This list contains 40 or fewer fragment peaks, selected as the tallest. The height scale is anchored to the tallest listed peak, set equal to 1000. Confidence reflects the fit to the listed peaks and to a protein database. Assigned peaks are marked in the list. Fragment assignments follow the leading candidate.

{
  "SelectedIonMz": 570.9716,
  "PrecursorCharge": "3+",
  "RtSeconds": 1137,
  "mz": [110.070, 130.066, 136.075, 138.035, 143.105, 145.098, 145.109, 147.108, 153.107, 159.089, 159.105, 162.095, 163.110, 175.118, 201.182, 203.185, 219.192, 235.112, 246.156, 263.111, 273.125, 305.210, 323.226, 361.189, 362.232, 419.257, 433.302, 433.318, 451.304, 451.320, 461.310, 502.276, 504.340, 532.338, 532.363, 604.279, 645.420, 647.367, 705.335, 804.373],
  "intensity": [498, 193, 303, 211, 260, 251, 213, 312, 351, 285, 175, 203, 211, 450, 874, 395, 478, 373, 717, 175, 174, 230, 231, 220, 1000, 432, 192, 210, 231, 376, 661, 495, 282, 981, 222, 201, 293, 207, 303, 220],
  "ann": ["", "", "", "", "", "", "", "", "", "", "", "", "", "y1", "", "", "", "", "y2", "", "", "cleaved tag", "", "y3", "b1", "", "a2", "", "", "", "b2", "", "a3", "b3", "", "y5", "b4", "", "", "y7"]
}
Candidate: [+304.2054]-GVAIN[+0.9840]FVTQDDAR
Est. probability: 85%
Not ruled out: [+304.2054]-GVAINFVTQDDAR picked at isotope +1 (confidence 10%)
Either deamidation, or the instrument picked a heavier isotope.
Modified residues: an iTRAQ 8-plex tag on the N-terminus and deamidation on N5
Chemical formula: C67[13C]7H119N20[15N]O25
Cleavages seen: 9 of 12
Measured neutral mass: 1709.893 Da

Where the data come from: Sample from Arachis hypogaea. Recorded for this sample: run type: fraction series; material: shell; extract: high-pH reversed-phase peptide fraction; itraq channels: mixed treatment conditions. Digestion was done with trypsin. The mass spectrometer was TripleTOF 5600.